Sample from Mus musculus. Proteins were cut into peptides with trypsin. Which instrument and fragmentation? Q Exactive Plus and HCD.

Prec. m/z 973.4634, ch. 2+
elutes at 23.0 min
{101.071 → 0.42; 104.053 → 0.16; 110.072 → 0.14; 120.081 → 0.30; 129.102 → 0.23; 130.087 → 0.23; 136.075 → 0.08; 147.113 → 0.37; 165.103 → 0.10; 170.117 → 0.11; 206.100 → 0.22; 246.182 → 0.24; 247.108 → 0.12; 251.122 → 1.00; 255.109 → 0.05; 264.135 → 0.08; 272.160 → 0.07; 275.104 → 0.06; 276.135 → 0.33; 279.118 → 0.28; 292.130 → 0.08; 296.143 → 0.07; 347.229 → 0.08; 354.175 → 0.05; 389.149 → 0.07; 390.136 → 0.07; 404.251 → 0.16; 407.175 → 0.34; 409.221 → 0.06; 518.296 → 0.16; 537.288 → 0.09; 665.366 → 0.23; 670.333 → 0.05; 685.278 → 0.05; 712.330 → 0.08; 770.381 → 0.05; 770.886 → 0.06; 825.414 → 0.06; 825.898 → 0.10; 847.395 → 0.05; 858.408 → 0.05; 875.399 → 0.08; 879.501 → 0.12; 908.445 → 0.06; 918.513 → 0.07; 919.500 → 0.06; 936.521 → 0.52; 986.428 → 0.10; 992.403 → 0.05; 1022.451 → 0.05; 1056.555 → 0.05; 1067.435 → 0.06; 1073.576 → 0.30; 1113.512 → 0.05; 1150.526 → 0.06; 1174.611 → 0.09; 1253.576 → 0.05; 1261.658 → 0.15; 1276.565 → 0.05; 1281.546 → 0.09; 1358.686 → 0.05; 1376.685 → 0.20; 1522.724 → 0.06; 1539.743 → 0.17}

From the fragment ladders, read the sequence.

The precursor, m/z 973.4634 with charge state 2+, has neutral mass 1944.912 Da.

y ions, from the C-terminus, starting at water plus a proton (19.018):
y1 147.113: +128.095 = K
y2 246.182: +99.069 = V
y3 347.229: +101.047 = T
y4 404.251: +57.022 = G
y5 518.296: +114.045 = N
y6 665.366: +147.070 = F
y? 879.501: +214.135 = a gap that fits L/I + T (order open)
y? 936.521: +57.020 = G
y? 1073.576: +137.055 = H
y? 1174.611: +101.035 = T
y? 1261.658: +87.047 = S
y? 1376.685: +115.027 = D
y? 1539.743: +163.058 = Y
Spacing between the final y ion and MH+: 406.18 = an open gap

For the b series, read from the N-terminus and start from a proton (1.007):
b2 279.118: +278.111 = a gap that fits F + M (order open)
b3 407.175: +128.057 = Q
b5 685.278: +278.103 = a gap that fits D + Y, or F + M (order open)
b? 1067.435: +382.157 = an open gap

These singly charged ions give only part of the sequence: <278.111>QYDSTHG<214.135>FNGTVK.

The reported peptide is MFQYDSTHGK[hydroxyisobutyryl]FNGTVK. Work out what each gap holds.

Gap 278.111 -> MF (278.109)
Gap 214.135 -> K[hydroxyisobutyryl] (214.132)
Peptide mass: 1944.904 Da (calculated).

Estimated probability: 0.90
Annotated peaks: 251.122 (a2), 936.521 (y8), 101.071 (imm(Q)), 147.113 (y1), 407.175 (b3), 276.135 (int FQ), 120.081 (imm(F)), 1073.576 (y9), 279.118 (b2), 246.182 (y2), 665.366 (y6), 130.087 (y1-17), 129.102 (y1-18), 1376.685 (y12), 1539.743 (y13), 104.053 (imm(M)), 404.251 (y4), 518.296 (y5), 1261.658 (y11), 110.072 (imm(H)), 879.501 (y7), 825.898 (y14-17^2), 1174.611 (y10), 1281.546 (b10), 537.288 (y9^2), 264.135 (int QY-28), 292.130 (int QY), 347.229 (y3), 136.075 (imm(Y)), 918.513 (y8-18), 272.160 (int GK[hydroxyisobutyryl]), 919.500 (y8-17), 770.886 (y13^2+i), 825.414 (y14-18^2), 1522.724 (y13-17), 1067.435 (b9), 409.221 (int HGK[hydroxyisobutyryl]), 770.381 (y13^2), 1358.686 (y12-18), 992.403 (b8-18), 1056.555 (y9-17), 685.278 (b5)